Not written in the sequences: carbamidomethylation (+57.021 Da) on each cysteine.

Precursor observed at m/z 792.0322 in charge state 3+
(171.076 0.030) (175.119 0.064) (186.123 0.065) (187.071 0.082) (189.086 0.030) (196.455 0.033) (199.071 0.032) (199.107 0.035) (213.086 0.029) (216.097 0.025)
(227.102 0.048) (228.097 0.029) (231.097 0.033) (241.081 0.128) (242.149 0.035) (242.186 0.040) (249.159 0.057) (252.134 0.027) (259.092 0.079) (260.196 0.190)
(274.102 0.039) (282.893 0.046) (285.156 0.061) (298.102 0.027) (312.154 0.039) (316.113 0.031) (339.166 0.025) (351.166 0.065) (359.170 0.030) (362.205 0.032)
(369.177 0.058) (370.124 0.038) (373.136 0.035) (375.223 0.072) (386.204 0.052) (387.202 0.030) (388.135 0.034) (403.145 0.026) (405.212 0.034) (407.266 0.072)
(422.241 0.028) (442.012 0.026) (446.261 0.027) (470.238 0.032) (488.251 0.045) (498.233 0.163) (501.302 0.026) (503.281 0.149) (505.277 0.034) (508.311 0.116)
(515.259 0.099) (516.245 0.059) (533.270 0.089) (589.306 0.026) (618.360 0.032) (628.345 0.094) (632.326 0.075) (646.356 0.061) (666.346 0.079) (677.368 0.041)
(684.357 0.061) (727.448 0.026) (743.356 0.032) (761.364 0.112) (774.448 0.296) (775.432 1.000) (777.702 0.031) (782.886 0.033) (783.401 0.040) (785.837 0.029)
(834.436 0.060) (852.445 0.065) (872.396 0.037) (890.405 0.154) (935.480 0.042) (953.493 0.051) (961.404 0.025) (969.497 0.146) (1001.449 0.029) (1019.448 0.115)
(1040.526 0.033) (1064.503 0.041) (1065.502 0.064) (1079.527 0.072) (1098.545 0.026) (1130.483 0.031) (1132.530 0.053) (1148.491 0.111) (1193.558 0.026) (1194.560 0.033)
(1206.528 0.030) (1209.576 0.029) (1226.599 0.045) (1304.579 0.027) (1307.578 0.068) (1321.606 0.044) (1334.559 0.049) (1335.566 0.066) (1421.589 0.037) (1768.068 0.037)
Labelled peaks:
| m/z | ion |
|---|---|
| 260.196 | y2 +IK |
| 375.223 | y3 +D |
| 446.261 | y4 +A |
| 503.281 | y5 +G |
| 632.326 | y6 +E |
| 761.364 | y7 +E |
| 890.405 | y8 +E |
| 1019.448 | y9 +E |
| 1148.491 | y10 +E |
| 1334.559 | y12 +GE |
| 1421.589 | y13 +S |
| 684.357 | b6 |
| 852.445 | b8 +PA |
| 953.493 | b9 +T |
| 1040.526 | b10 +S |
| 1226.599 | b12 +GE |
| 242.186 | y2-H2O |
| 743.356 | y7-H2O |
| 872.396 | y8-H2O |
| 1001.449 | y9-H2O |
| 1130.483 | y10-H2O |
| 199.071 | b2-H2O |
| 312.154 | b3-H2O |
| 666.346 | b6-H2O |
| 834.436 | b8-H2O |
| 935.480 | b9-H2O |
| 1079.527 | b11-H2O |
| 1209.576 | b12-NH3 |
| 189.086 | a2 |
| 274.102 | internal SGE |
| 298.102 | internal GEE-H2O |
| 316.113 | internal GEE |
| 370.124 | internal EEE-H2O |
| 373.136 | internal EGAD |
| 388.135 | internal EEE |
| 403.145 | internal SGEE |
| 1335.566 | y12 13C |
Shortlist: {"ESIKPEPATSGEEEEEEGADIK": "very strong"}
Chemical formula: C98H156N24O44
Theoretical neutral mass: 2373.0707 Da
Explained intensity: 34%
Backbone bonds with an ion: 13 of 21
Residues whose order the peaks leave open: E1-E6, P7-A8, G11-E12, I21-K22

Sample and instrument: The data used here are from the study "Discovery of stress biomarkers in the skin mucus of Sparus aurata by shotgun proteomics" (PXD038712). Species of origin: Sparus aurata. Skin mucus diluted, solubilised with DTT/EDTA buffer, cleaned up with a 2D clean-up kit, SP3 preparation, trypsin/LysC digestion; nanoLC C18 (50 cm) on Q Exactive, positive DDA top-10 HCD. The digesting enzyme was trypsin. Mass spectrometer: Q Exactive.